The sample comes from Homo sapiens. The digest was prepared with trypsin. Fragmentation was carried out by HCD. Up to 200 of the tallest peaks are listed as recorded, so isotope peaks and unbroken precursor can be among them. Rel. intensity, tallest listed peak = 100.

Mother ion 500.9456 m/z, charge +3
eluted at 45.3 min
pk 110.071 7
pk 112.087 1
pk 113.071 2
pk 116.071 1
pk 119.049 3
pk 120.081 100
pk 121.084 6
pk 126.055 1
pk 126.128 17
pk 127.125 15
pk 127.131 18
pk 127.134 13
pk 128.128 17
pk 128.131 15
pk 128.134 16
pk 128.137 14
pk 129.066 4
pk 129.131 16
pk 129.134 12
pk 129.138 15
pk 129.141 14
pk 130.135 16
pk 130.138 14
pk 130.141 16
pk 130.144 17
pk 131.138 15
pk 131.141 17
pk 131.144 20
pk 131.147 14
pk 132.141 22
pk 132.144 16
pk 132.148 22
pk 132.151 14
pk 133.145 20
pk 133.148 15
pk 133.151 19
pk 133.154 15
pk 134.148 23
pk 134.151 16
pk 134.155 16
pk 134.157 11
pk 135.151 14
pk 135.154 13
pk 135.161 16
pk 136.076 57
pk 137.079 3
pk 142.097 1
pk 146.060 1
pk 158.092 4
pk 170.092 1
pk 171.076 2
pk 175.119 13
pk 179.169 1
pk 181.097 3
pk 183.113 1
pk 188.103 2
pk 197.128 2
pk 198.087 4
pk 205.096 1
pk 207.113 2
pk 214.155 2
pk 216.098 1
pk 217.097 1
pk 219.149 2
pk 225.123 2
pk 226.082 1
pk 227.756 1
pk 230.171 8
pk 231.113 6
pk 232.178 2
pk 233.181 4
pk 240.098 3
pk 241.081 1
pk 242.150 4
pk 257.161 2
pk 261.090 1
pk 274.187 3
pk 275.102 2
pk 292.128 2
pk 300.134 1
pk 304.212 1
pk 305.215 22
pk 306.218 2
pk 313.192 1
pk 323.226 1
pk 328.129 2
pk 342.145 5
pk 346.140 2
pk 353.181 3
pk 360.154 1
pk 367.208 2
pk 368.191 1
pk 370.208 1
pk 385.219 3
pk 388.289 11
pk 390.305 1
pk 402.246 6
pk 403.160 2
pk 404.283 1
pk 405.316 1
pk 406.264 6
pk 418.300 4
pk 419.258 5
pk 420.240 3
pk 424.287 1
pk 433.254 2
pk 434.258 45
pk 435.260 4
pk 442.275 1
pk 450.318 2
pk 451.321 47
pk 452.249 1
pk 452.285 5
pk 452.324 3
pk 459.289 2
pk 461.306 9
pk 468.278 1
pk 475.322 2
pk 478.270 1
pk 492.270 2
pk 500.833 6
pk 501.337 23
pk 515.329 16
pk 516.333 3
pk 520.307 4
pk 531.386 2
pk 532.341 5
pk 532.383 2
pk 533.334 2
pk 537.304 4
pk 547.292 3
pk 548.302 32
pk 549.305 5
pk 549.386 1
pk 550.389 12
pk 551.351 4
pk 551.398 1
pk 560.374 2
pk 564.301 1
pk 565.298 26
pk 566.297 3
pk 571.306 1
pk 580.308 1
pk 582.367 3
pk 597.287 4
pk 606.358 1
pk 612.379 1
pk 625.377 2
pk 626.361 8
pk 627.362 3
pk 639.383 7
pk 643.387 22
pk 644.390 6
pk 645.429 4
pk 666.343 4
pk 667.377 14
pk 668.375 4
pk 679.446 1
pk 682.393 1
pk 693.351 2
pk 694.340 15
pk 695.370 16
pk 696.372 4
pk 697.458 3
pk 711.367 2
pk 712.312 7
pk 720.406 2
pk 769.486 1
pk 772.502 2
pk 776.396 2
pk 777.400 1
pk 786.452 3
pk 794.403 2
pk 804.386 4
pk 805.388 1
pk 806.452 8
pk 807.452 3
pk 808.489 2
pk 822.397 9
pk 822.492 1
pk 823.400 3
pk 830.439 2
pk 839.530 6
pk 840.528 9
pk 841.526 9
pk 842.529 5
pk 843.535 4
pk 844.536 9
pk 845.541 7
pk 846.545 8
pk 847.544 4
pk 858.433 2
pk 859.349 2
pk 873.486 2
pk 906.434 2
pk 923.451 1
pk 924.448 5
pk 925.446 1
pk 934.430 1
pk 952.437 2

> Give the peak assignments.
120.081 = imm. F | 136.076 = imm. Y | 434.258 = b1 | 548.302 = b2 | 134.148 = tag reporter | 643.387 = y5 | 132.141 = tag reporter | 305.215 = whole tag | 132.148 = tag reporter | 133.145 = tag reporter | 131.144 = tag reporter | 133.151 = tag reporter | 127.131 = tag reporter | 130.144 = tag reporter | 126.128 = tag reporter | 128.128 = tag reporter | 131.141 = tag reporter | 130.141 = tag reporter | 515.329 = y4 | 130.135 = tag reporter | 132.144 = tag reporter | 128.134 = tag reporter | 134.155 = tag reporter | 135.161 = tag reporter | 134.151 = tag reporter | 695.370 = b3 | 129.131 = tag reporter | 129.138 = tag reporter | 131.138 = tag reporter | 133.148 = tag reporter | 133.154 = tag reporter | 128.131 = tag reporter | 127.125 = tag reporter | 128.137 = tag reporter | 131.147 = tag reporter | 129.141 = tag reporter | 667.377 = a3 | 132.151 = tag reporter | 130.138 = tag reporter | 135.151 = tag reporter | 175.119 = y1 | 127.134 = tag reporter | 135.154 = tag reporter | 129.134 = tag reporter | 134.157 = tag reporter | 626.361 = y5-NH3 | 806.452 = y6 | 406.264 = a1 | 402.246 = y3 | 644.390 = y5 M+1 | 121.084 = imm. F M+1 | 549.305 = b2 M+1 | 158.092 = y1-NH3 | 696.372 = b3 M+1 | 242.150 = int(QL) | 520.307 = a2 | 668.375 = a3 M+1 | 435.260 = b1 M+1 | 516.333 = y4 M+1 | 137.079 = imm. Y M+1 | 274.187 = y2 | 385.219 = y3-NH3 | 807.452 = y6 M+1 | 627.362 = y5-NH3 M+1 | 257.161 = y2-NH3 | 292.128 = int(YQ) | 214.155 = int(QL-CO) | 858.433 = b4 | 830.439 = a4 | 306.218 = whole tag M+1 | 112.087 = imm. R-NH3 | 370.208 = int(QLQ)

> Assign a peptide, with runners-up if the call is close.
(tmtpro)-ENFYQLQVR
Conf.: confident
Other contenders: none

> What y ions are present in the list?
y1, y2, y3, y4, y5 and y6.

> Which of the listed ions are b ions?
b1, b2, b3 and b4.

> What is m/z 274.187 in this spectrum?
That peak, m/z 274.187, is y2: the last 2 residues (VR), charge 1+.

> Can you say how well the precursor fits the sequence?
The expected m/z is 500.9425, making the error +6.2 ppm.